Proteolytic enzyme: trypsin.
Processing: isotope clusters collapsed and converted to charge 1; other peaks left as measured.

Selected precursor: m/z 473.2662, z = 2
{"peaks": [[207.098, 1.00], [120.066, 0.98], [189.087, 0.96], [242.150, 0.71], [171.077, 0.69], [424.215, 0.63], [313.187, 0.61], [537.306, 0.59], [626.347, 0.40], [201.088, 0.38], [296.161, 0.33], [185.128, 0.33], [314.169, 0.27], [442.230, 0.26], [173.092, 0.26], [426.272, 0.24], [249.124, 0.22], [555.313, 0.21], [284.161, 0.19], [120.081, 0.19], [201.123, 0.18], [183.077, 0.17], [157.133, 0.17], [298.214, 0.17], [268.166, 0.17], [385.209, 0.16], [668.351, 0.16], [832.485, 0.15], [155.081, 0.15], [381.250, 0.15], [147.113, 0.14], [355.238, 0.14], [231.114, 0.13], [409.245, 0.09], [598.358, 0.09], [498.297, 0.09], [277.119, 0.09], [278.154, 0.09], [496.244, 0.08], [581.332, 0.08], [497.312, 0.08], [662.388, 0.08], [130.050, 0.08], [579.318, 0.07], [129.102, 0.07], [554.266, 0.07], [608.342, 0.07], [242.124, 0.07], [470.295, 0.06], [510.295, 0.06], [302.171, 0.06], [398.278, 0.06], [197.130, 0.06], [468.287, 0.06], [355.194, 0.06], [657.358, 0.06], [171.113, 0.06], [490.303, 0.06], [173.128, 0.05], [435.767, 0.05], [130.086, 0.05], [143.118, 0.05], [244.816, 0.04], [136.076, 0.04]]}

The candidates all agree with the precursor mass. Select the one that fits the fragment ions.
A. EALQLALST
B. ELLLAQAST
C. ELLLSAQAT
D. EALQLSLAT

Option: A; peptide: EALQLALST.

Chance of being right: 99%
Fragment annotation: 120.07 [y1], 157.13 [internal AL-28], 173.09 [a2], 173.13 [internal LS-28], 183.08 [b2-18], 185.13 [internal AL], 189.09 [y2-18], 201.09 [b2], 201.12 [internal LS], 207.10 [y2], 242.15 [internal LQ], 296.16 [b3-18], 298.21 [internal LAL], 302.17 [y3-18], 313.19 [internal ALQ], 314.17 [b3], 424.22 [b4-18], 426.27 [internal ALQL], 442.23 [b4], 537.31 [b5-18], 555.31 [b5], 598.36 [a6], 608.34 [b6-18], 626.35 [b6]